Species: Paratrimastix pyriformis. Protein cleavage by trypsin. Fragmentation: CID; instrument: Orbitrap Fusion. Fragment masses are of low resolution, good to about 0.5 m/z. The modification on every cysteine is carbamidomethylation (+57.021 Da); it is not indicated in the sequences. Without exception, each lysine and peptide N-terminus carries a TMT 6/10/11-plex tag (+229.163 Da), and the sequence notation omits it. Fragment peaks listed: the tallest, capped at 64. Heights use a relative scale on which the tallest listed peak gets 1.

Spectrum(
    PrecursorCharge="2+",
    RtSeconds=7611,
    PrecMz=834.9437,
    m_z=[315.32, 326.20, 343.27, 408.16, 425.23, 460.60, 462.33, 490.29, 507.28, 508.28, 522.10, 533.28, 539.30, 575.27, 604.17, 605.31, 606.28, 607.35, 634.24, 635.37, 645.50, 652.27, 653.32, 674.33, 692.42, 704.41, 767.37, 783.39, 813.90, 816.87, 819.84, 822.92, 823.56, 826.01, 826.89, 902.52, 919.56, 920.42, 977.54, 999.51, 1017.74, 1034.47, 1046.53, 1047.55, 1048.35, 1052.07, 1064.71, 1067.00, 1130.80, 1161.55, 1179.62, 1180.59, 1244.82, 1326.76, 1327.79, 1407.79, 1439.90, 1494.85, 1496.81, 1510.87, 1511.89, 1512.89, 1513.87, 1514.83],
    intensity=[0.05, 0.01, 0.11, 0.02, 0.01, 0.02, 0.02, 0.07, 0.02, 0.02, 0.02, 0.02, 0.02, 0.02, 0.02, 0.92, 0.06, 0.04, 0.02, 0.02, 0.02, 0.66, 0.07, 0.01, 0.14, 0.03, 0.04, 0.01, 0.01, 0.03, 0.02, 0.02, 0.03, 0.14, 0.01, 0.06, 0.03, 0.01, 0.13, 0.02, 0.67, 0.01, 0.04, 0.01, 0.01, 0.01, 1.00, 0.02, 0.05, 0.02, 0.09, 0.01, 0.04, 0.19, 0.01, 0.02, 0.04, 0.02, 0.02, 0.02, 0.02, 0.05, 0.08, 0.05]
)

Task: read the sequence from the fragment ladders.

Precursor m/z 834.9437 at 2+ works out to 1667.873 Da neutral mass.

y series (read from the C-terminus; start 19.018, water plus a proton):
y? 539.30: +520.28 = possibly K(+229.16) + Y
y? 652.27: +112.97 = L/I
y? 767.37: +115.10 = D
y? 977.54: +210.17 = possibly L/I + P
y? 1064.71: +87.17 = S
y? 1179.62: +114.91 = D
y? 1326.76: +147.14 = F
MH+ minus the last y ion: 342.12 = L/I with the terminal +229.16

b ladder (N-terminus first), start = proton (1.007):
b1 343.27: +342.26 = L/I with the terminal +229.16
b2 490.29: +147.02 = F
b3 605.31: +115.02 = D
b4 692.42: +87.11 = S
b6 902.52: +210.10 = possibly L/I + P
b7 1017.74: +115.22 = D
b8 1130.80: +113.06 = L/I
b9 1244.82: +114.02 = N
b10 1407.79: +162.97 = Y
b11 1494.85: +87.06 = S
Difference between MH+ less water and the last b ion: 156.02 = R

That gives LFDS<210.10>DLNYSR; these steps do not settle the rest. Any L could be I.

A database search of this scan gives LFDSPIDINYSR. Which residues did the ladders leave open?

210.10 = PI (calculated 210.137)
Total: 1667.872 Da calculated, 1667.873 Da from the precursor.

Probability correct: 99%
Assigned peaks: {"1064.71": "y9", "605.31": "b3", "1017.74": "b7", "652.27": "y5", "1326.76": "y11", "826.01": "p-H2O^2", "692.42": "b4", "977.54": "y8", "343.27": "b1", "1179.62": "y10", "653.32": "y5 iso1", "490.29": "b2", "606.28": "b3 iso1", "902.52": "b6", "1130.80": "b8", "315.32": "a1", "1244.82": "b9", "1046.53": "y9-H2O", "767.37": "y6", "635.37": "y5-NH3", "539.30": "y4", "1494.85": "b11", "1407.79": "b10", "462.33": "a2", "1327.79": "y11 iso1", "1180.59": "y10 iso1"}